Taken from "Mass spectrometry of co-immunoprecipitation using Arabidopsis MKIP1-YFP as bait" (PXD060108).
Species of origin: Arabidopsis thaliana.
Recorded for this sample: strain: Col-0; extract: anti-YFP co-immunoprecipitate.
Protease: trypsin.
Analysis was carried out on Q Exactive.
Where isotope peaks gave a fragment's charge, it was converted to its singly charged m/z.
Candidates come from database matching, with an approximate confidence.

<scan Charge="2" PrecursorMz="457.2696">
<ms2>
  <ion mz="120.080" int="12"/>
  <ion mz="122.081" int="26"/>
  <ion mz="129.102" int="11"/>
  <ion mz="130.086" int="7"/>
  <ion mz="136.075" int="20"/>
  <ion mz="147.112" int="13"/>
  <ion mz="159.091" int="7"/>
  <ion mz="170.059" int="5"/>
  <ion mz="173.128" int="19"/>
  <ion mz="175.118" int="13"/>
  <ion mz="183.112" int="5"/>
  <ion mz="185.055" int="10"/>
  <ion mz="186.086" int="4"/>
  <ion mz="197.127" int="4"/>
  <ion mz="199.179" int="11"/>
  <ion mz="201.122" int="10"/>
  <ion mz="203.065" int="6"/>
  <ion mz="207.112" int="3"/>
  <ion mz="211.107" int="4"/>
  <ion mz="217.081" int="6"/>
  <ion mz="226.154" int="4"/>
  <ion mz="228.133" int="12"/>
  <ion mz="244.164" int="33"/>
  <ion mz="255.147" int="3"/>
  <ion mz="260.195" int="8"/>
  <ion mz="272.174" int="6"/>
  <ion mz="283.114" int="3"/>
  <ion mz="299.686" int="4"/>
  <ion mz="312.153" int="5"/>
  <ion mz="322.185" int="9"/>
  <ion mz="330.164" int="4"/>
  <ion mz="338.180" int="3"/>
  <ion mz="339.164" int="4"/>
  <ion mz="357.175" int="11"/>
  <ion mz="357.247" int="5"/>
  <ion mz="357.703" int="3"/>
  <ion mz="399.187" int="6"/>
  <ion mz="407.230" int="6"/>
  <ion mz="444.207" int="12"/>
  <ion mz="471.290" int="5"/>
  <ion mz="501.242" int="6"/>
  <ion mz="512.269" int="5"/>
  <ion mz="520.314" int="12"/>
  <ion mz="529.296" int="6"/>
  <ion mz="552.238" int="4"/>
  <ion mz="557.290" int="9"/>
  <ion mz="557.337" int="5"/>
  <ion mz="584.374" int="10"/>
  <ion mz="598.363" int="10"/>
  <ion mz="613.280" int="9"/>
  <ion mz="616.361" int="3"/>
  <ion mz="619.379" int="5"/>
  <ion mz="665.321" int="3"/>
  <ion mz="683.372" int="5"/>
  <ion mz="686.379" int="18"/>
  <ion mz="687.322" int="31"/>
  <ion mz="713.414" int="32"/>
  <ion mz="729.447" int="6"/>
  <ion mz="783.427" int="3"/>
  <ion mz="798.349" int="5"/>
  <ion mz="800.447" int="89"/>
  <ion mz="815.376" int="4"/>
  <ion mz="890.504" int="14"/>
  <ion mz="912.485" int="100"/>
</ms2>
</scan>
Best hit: ISELNLPK (very high)
Formula: C41H72N10O13
Calculated mass: 912.5280 Da
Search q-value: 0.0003
Ions assigned:
mz,ion
800.447,y_7
244.164,y_2
713.414,y_6
173.128,a_2
147.112,y_1
444.207,internal SELN
129.102,y_1-H2O
357.175,internal ELN
201.122,b_2
584.374,y_5
557.290,b_5
130.086,y_1-NH3
529.296,a_5
183.112,b_2-H2O
357.247,y_3
312.153,b_3-H2O
471.290,y_4
226.154,y_2-H2O
330.164,b_3
339.164,internal ELN-H2O
783.427,y_7-NH3